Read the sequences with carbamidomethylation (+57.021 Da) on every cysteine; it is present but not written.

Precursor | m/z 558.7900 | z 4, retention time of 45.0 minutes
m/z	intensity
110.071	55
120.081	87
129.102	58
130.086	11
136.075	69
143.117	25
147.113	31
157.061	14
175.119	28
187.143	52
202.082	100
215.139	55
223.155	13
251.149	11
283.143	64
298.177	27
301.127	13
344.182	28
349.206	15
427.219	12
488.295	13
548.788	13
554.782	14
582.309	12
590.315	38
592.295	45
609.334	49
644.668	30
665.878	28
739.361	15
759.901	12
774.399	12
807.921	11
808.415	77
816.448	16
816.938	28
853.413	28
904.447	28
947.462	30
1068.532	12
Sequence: SNVYHLSIHISKNFGADTTK
How sure: 99%
Modifications: none
Chemical formula: C99H154N28O31
Monoisotopic mass: 2231.1335 Da
Share of listed intensity explained: 58%
Source protein: PITH domain-containing protein 1 (PITHD1, Q9GZP4)
Measured neutral mass: 2231.131 Da
Stretches of unproven order: S1-N2, Y4-H5, S7-I10, S11-K12, G15-A16
Ion assignments: 110.071 immonium H | 120.081 immonium F | 129.102 y1-H2O | 130.086 y1-NH3 | 136.075 immonium Y | 147.113 y1 | 202.082 b2 | 223.155 int(HL-CO) | 251.149 int(HL) | 283.143 b3-H2O | 301.127 int(YH) | 349.206 y3 | 582.309 y11-H2O 2+ | 590.315 b16 3+ | 592.295 y6 | 644.668 y17 3+ | 739.361 y7 | 759.901 y14 2+ | 807.921 y15-NH3 2+ | 816.448 y15 2+ | 853.413 y8 | 1068.532 y10

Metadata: This sample is of Homo sapiens origin. MS/MS fragmentation: HCD.